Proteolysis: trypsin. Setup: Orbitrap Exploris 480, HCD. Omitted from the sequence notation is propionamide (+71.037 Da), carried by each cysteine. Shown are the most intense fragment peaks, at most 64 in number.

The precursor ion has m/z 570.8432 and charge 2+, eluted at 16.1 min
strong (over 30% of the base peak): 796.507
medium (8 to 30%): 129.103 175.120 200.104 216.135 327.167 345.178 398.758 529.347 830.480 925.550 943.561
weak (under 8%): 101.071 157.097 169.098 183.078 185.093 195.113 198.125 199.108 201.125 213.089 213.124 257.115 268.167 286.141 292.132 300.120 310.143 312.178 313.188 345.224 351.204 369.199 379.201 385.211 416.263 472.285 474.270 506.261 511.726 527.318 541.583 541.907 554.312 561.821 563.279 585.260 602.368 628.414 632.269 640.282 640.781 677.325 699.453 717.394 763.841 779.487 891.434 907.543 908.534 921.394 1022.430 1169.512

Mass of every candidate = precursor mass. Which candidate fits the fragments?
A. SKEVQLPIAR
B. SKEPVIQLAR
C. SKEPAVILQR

The peptide is SKEPAVILQR (C).

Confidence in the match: firm
Peak labels:
101.071 → immonium Q
169.098 → int PA
175.120 → y1
198.125 → b2-H2O
199.108 → b2-NH3
216.135 → b2
268.167 → int PAV
327.167 → b3-H2O
345.178 → b3
398.758 → y7(2+)
416.263 → y3
529.347 → y4
628.414 → y5
699.453 → y6
779.487 → y7-NH3
796.507 → y7
907.543 → y8-H2O
925.550 → y8
Probably co-isolated: AQILDKEGIR, charge 2, m/z 571.84; its peaks: b2 200.104, b3 313.188, y3 345.224, y4 474.270, y5 602.368, y6 717.394, y7 830.480, y8 943.561